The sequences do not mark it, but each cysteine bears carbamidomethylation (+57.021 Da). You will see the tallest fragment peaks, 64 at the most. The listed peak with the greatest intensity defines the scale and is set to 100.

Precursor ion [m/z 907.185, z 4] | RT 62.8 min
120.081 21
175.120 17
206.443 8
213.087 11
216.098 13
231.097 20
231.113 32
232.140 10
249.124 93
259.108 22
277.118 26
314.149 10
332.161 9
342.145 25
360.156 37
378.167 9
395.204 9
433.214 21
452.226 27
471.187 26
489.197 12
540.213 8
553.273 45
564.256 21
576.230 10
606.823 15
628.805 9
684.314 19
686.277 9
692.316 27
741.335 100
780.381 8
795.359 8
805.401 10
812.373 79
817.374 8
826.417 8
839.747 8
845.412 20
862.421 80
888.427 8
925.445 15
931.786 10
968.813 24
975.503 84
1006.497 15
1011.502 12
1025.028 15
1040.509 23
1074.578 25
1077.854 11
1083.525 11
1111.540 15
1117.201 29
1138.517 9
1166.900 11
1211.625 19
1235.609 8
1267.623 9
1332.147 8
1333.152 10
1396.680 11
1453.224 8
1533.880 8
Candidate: EFTESQLQEGKHVIGLQMGSNRGASQ(+0.98)AGMTGYGR 40%; alternatively EFTESQLQEGKHVIGLQMGSN(+0.98)RGASQAGMTGYGR 30%; alternatively EFTESQLQEGKHVIGLQ(+0.98)MGSNRGASQAGMTGYGR 25%
The fragments leave the site open.
From protein: Transgelin (TAGLN, Q01995)
Taxon: Homo sapiens
Annotated peaks, taking the likeliest candidate: 120.081 [imm(F)] | 175.120 [y1+] | 213.087 [int. TE-H2O] | 216.098 [int. SQ] | 231.097 [int. TE] | 232.140 [y2+] | 249.124 [a2+] | 259.108 [b2-H2O+] | 277.118 [b2+] | 360.156 [b3-H2O+] | 378.167 [b3+] | 395.204 [y3+] | 452.226 [y4+] | 489.197 [b4-H2O+] | 553.273 [y5+] | 576.230 [b5-H2O+] | 684.314 [y6+] | 741.335 [y7+] | 805.401 [b14-NH3++] | 812.373 [y8+] | 817.374 [b7-H2O+] | 826.417 [y24+++] | 845.412 [y25+++] | 888.427 [y26+++] | 968.813 [y28+++] | 1011.502 [y29+++] | 1040.509 [y30+++] | 1077.854 [b31+++] | 1083.525 [y31+++] | 1117.201 [y32+++] | 1235.609 [b22++] | 1267.623 [y25++] | 1332.147 [y26++]

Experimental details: Sample from Homo sapiens. Recorded for this sample: clinical group: histologically normal; time: adult; material: prostate; extract: SDS-PAGE gel protein fractionation; method: gel fractionation, LTQ Orbitrap Elite; fraction: 19. Protease for the digest: trypsin. The spectra were recorded with HCD fragmentation.